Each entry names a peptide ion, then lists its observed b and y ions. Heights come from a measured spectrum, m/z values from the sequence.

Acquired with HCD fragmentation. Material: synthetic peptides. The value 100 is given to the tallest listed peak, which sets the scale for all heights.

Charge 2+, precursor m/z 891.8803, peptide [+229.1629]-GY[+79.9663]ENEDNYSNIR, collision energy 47
<peaks>
- (175.119, 100) y1+
- (287.192, 51) b1+
- (766.384, 43) y6+
- (530.221, 41) b2+
- (773.307, 35) b4+
- (288.203, 30) y2+
- (659.264, 19) b3+
- (1017.376, 19) b6+
- (489.278, 17) y4+
- (902.349, 14) b5+
- (402.246, 13) y3+
- (652.341, 11) y5+
- (1131.419, 11) b7+
- (881.411, 5) y7+
- (1124.497, 4) y9+
</peaks>

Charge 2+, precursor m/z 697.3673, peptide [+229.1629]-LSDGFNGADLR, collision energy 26
<peaks>
- (288.203, 100) y2+
- (1106.532, 59) b9+
- (545.313, 25) b3+
- (849.421, 20) y8+
- (175.119, 8) y1+
- (343.254, 8) b1+
- (1051.480, 7) y10+
- (749.403, 3) b5+
- (1219.616, 3) b10+
- (430.286, 2) b2+
- (602.335, 2) b4+
- (863.446, 2) b6+
- (964.448, 2) y9+
- (991.505, 2) b8+
- (531.289, 1) y5+
- (920.468, 1) b7+
</peaks>

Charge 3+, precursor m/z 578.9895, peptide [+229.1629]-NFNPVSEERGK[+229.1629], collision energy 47
<peaks>
- (605.324, 100) b3+
- (344.213, 59) b1+
- (491.282, 51) b2+
- (433.297, 49) y2+
- (376.276, 38) y1+
- (359.724, 17) y4++
- (295.203, 14) y3++
- (565.822, 13) y8++
- (702.377, 8) b4+
- (1130.637, 8) y8+
- (934.516, 7) y6+
- (801.446, 6) b5+
- (467.761, 4) y6++
- (718.441, 4) y4+
- (589.398, 3) y3+
</peaks>